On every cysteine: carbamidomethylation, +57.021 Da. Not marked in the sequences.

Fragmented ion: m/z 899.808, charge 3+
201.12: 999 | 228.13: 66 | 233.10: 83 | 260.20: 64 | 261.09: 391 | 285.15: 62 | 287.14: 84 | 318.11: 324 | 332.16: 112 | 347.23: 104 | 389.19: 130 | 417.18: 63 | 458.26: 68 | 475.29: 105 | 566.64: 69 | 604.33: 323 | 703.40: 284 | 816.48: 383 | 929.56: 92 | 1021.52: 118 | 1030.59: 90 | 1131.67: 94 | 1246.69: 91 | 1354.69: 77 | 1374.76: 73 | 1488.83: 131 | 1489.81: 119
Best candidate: SIMEGVQYSTINKDTTLLVEQSIK
Match confidence: 99%
Competing matches: none
Bonds covered: 13 of 23; Stretches of unproven order: S1-I2, E4-I11, I23-K24
Peak identities: b_2 201.12, int VQ 228.13, int ME-CO 233.10, y_2 260.20, int ME 261.09, int GVQ 285.15, int MEG 318.11, b_3 332.16, y_3 347.23, int MEGV 417.18, y_4-NH3 458.26, y_4 475.29, y_5 604.33, y_6 703.40, y_7 816.48, y_8 929.56, y_10 1131.67, y_11 1246.69, y_12 1374.76, y_13 1488.83

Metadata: The material is from Microbacterium sp. Experimental condition: strain: HG3. The protease here was trypsin. Instrument | Q Exactive HF.